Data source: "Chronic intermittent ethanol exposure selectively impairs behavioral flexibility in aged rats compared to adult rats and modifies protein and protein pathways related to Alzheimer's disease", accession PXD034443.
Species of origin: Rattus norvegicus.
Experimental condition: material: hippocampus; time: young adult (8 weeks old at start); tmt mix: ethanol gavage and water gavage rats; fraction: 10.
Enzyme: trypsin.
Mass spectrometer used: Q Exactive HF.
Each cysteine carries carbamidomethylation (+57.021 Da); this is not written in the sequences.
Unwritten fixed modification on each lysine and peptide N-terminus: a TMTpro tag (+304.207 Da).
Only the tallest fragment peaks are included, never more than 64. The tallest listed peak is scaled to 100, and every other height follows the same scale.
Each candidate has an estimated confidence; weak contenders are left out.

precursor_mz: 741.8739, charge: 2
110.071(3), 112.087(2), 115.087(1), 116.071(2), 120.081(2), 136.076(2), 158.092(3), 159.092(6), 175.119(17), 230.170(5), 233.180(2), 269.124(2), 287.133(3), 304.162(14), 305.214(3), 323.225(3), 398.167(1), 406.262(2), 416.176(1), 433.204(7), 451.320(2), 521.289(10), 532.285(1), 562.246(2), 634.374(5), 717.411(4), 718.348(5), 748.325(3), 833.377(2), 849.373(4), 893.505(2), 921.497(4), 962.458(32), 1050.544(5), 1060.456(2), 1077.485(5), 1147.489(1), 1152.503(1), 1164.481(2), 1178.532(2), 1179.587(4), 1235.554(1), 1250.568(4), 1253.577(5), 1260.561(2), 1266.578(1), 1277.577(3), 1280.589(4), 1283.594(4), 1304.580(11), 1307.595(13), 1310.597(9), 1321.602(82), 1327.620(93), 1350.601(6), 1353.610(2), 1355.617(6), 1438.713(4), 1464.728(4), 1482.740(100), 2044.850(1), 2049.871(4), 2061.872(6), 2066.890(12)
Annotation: 175.119 (y1) | 304.162 (y2) | 433.204 (y3) | 562.246 (y4) | 748.325 (y5) | 849.373 (y6) | 962.458 (y7) | 1077.485 (y8) | 406.262 (b1) | 521.289 (b2) | 634.374 (b3) | 921.497 (b5) | 1050.544 (b6) | 1179.587 (b7) | 158.092 (y1-NH3) | 287.133 (y2-NH3) | 416.176 (y3-NH3) | 1060.456 (y8-NH3) | 717.411 (b4-H2O) | 893.505 (a5) | 1482.740 (precursor) | 112.087 (imm R-NH3) | 159.092 (imm W) | 305.214 (cleaved tag)
Peptide call: TDLTWEEER, probability 99%
Modifications: only the fixed ones
Molecular formula: C58[13C]7H100N14[15N]2O23
Error: +0.7 ppm
Explained intensity: 43%
Bond coverage: 8 of 8
Protein match: Small ribosomal subunit protein mS27 (Mrps27, D4A3E8)
Protein positions: 194-202
Taxon: Rattus norvegicus
Order taken from the database: none